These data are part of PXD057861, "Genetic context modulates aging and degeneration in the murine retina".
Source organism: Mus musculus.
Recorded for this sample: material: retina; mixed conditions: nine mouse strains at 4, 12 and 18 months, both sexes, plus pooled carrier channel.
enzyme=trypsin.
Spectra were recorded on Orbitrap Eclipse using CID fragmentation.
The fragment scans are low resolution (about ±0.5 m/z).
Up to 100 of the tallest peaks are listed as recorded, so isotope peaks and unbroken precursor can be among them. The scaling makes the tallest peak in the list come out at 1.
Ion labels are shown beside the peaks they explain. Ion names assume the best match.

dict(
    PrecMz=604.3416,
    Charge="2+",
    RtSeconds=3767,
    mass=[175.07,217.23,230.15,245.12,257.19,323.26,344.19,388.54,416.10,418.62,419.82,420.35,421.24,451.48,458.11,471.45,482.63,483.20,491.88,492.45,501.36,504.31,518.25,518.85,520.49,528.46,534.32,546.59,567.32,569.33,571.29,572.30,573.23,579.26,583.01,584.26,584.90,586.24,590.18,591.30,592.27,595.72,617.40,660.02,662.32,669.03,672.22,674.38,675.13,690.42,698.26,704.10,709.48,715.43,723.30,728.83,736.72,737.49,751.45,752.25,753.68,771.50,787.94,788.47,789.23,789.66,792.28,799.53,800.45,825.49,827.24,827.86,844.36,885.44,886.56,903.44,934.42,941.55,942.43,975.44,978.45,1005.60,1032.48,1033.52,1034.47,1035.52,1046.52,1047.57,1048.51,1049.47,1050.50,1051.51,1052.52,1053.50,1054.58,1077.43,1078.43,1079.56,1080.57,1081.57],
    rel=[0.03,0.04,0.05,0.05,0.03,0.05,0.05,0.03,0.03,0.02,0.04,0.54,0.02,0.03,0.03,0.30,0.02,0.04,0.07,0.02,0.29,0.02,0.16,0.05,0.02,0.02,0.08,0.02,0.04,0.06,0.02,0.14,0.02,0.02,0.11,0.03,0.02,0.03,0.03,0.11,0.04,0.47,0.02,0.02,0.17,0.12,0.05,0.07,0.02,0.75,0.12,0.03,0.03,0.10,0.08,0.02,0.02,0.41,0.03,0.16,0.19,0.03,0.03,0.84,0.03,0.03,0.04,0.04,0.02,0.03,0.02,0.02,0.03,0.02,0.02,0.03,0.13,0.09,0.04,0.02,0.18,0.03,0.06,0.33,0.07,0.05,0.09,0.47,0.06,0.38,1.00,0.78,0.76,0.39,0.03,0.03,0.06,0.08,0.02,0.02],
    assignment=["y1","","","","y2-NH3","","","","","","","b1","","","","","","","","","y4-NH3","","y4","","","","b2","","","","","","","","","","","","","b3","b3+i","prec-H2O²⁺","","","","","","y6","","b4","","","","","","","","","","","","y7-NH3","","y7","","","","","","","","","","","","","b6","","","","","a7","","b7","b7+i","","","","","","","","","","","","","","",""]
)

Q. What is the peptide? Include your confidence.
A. (tmtpro)-DNGVPFVR
How sure: confident

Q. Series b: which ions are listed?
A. b1, b2, b3, b4, b6 and b7.

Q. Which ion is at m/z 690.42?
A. The annotation at m/z 690.42 is b4, which stands for the first 4 residues (DNGV), charge 1+.